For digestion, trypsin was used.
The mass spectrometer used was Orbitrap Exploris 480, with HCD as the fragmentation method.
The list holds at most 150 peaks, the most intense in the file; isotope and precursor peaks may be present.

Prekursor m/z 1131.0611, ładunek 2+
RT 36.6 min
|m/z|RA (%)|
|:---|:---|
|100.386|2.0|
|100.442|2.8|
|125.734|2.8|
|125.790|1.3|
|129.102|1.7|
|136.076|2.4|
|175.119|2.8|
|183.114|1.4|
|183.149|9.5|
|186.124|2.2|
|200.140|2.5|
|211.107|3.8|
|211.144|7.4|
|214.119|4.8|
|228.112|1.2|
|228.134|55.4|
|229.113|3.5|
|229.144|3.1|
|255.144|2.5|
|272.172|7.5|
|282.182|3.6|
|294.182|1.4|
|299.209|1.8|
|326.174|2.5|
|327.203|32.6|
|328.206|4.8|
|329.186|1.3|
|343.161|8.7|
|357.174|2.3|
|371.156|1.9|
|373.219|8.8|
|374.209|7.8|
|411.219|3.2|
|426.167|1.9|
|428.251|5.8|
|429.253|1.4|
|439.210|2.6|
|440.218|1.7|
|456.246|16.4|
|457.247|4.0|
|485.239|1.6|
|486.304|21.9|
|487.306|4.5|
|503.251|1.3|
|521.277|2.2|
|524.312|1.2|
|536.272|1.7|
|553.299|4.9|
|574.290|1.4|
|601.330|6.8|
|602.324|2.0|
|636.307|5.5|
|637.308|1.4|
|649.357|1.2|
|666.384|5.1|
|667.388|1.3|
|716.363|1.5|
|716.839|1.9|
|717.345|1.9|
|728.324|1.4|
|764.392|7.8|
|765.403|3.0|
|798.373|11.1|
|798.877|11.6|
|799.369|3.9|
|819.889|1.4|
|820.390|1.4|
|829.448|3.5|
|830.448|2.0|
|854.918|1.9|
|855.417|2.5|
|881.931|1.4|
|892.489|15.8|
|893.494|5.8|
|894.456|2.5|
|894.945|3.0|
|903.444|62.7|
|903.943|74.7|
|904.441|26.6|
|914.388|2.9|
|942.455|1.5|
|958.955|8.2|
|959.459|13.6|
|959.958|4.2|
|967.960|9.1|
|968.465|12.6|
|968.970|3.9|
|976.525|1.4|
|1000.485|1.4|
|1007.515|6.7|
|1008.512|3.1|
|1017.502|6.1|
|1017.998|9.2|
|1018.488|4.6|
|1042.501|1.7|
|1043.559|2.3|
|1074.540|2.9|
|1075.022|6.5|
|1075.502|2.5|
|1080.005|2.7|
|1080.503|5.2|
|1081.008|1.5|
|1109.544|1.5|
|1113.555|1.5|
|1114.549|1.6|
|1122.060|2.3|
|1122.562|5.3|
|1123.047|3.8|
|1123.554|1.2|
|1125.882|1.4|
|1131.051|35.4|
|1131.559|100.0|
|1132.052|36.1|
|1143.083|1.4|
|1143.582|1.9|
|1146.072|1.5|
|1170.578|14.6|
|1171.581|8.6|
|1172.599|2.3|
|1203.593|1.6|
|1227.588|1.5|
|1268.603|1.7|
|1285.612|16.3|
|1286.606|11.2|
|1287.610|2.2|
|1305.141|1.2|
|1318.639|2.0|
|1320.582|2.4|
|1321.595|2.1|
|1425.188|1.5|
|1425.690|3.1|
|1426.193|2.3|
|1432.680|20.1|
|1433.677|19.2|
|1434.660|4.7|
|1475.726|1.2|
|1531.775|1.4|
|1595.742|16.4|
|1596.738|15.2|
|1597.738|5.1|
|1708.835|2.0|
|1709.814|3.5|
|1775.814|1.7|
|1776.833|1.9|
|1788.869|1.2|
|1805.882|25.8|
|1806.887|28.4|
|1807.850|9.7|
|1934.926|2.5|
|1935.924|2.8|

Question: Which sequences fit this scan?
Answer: INVEPIYFDYDKYDITPR, probability 99%

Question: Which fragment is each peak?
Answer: 175.119 y1; 272.172 y2; 373.219 y3; 486.304 y4; 601.330 y5; 764.392 y6; 892.489 y7; 1007.515 y8; 1170.578 y9; 1285.612 y10; 1432.680 y11; 716.839 y11²⁺; 1595.742 y12; 798.373 y12²⁺; 1708.835 y13; 854.918 y13²⁺; 1805.882 y14; 903.444 y14²⁺; 1934.926 y15; 967.960 y15²⁺; 1017.502 y16²⁺; 228.134 b2; 327.203 b3; 456.246 b4; 553.299 b5; 666.384 b6; 829.448 b7; 976.525 b8; 1775.814 b14; 255.144 y2-NH3; 1788.869 y14-NH3; 958.955 y15-H2O²⁺; 959.459 y15-NH3²⁺; 211.107 b2-NH3; 536.272 b5-NH3; 649.357 b6-NH3; 200.140 a2; 299.209 a3; 428.251 a4; 1122.060 prec-H2O²⁺; 1122.562 prec-NH3²⁺; 183.149 internal PI-CO; 186.124 internal NV-CO; 211.144 internal PI; 214.119 internal NV; 326.174 internal VEP; 343.161 internal NVE; 374.209 internal PIY; 426.167 internal YFD; 440.218 internal NVEP; 503.251 internal EPIY; 521.277 internal PIYF; 636.307 internal PIYFD; 799.369 internal PIYFDY; 136.076 imm(Y); 328.206 b3 isotope; 429.253 a4 isotope; 457.247 b4 isotope; 487.306 y4 isotope; 637.308 internal PIYFD isotope; 667.388 b6 isotope; 717.345 y11²⁺ isotope; 798.877 y12²⁺ isotope; 830.448 b7 isotope; 855.417 y13²⁺ isotope; 893.494 y7 isotope; 903.943 y14²⁺ isotope; 904.441 y14²⁺ 2nd isotope; 959.958 y15-NH3²⁺ isotope; 968.465 y15²⁺ isotope; 968.970 y15²⁺ 2nd isotope; 1008.512 y8 isotope; 1017.998 y16²⁺ isotope; 1171.581 y9 isotope; 1286.606 y10 isotope; 1287.610 y10 2nd isotope; 1433.677 y11 isotope; 1596.738 y12 isotope; 1597.738 y12 2nd isotope; 1806.887 y14 isotope; 1935.924 y15 isotope